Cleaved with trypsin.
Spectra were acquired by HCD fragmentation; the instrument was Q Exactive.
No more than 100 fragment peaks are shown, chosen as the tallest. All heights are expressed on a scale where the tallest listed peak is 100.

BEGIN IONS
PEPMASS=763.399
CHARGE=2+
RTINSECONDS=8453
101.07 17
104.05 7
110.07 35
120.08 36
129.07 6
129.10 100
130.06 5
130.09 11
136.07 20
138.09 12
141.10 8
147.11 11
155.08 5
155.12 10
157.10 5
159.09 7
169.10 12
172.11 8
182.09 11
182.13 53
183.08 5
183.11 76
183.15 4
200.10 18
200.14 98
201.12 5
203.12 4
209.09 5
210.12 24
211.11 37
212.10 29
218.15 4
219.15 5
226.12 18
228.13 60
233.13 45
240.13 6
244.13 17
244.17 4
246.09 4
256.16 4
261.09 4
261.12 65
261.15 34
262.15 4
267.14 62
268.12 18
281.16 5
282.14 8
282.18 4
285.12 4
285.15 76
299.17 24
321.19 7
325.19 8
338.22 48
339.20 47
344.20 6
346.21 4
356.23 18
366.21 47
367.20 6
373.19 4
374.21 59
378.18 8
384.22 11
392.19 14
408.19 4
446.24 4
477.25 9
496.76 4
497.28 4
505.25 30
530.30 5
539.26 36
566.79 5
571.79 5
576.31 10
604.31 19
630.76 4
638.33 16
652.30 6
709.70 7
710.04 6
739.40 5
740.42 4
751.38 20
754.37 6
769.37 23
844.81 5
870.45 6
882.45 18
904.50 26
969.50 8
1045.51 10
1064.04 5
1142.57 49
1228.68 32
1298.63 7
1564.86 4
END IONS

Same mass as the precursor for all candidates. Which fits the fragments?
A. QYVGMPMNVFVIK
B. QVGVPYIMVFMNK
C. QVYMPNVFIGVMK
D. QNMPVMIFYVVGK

Answer: B (QVGVPYIMVFMNK). How many b and y ions match? 1 for A, 13 for B, 2 for C and 1 for D.

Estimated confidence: 99%
Fragment matches:
101.07	a1
104.05	imm M
120.08	imm F
129.10	y1-H2O
130.09	y1-NH3
136.07	imm Y
147.11	y1
157.10	internal-VG
200.14	a2
210.12	b2-H2O
211.11	b2-NH3
228.13	b2
233.13	internal-PY-CO
244.13	y2-NH3
246.09	internal-MN
256.16	internal-VGV
261.12	internal-PY
261.15	y2
267.14	b3-H2O
268.12	b3-NH3
285.15	b3
344.20	internal-IMV
356.23	a4
366.21	b4-H2O
367.20	b4-NH3
374.21	internal-PYI
378.18	internal-MVF
384.22	b4
392.19	y3
505.25	internal-PYIM
539.26	y4
571.79	y9++
604.31	internal-PYIMV
638.33	y5
739.40	b7-H2O
751.38	internal-PYIMVF
769.37	y6
870.45	b8-H2O
882.45	y7
1045.51	y8
1142.57	y9